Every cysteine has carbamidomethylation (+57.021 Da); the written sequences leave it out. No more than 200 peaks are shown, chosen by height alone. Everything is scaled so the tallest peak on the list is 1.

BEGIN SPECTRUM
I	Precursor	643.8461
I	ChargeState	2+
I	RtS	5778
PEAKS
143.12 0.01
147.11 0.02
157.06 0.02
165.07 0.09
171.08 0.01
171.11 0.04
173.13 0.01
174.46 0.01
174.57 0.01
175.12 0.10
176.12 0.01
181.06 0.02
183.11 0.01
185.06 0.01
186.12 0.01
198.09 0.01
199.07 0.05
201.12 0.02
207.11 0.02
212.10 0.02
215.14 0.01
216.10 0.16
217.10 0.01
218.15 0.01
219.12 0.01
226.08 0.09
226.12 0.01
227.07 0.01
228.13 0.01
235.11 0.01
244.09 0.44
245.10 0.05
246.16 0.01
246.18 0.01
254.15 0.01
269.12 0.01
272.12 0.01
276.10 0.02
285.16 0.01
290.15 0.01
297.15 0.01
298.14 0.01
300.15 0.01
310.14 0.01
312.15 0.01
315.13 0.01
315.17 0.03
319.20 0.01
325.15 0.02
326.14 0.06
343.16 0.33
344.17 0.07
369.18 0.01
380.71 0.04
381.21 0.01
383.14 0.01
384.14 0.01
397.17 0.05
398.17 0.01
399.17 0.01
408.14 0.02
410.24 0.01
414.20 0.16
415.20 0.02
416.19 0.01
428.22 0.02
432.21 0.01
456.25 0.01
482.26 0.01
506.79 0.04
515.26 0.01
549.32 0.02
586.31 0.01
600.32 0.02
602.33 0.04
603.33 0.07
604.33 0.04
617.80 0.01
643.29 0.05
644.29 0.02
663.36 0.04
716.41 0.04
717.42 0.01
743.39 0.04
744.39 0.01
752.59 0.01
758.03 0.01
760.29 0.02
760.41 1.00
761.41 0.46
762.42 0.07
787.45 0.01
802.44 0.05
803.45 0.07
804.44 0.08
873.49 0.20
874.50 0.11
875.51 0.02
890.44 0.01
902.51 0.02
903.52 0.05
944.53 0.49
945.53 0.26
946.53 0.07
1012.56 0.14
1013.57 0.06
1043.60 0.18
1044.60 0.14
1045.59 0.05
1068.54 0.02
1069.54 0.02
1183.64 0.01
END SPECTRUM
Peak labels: y1 (175.12) | y2 (246.16) | y5 (549.32) | y6 (663.36) | y7 (760.41) | y7^2 (380.71) | y8 (873.49) | y9 (944.53) | y10 (1043.60) | b2 (244.09) | b3 (343.16) | b4 (414.20) | y7-17 (743.39) | b2-18 (226.08) | b2-17 (227.07) | b3-18 (325.15) | b3-17 (326.14) | b4-17 (397.17) | a2 (216.10) | a3 (315.17) | internal VA-28 (143.12) | internal VA (171.11) | internal PN (212.10) | internal PNG (269.12) | internal EVA (300.15) | internal PNGF (416.19) | internal PNGFV (515.26) | y1+i (176.12) | a2+i (217.10) | b2+i (245.10) | b3+i (344.17) | y7^2+i (381.21) | b4-17+i (398.17) | b4+i (415.20) | y7-17+i (744.39) | y7+i (761.41) | y7+2i (762.42) | y8+i (874.50) | y9+i (945.53) | y10+i (1044.60) | y10+2i (1045.59)
Best match: NEVALPNGFVAR, probability 99%
Modified residues: none
Chemical formula: C57H91N17O17
Precursor error: -0.2 ppm
Matched intensity: 74%
Source protein: Uncharacterized protein (B9G79_11535, A0A1Z3N9L0)
Protein's organism: Bdellovibrio bacteriovorus
Precursor neutral mass: 1285.678 Da

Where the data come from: The sample was digested using trypsin. The peptide ions were fragmented by HCD.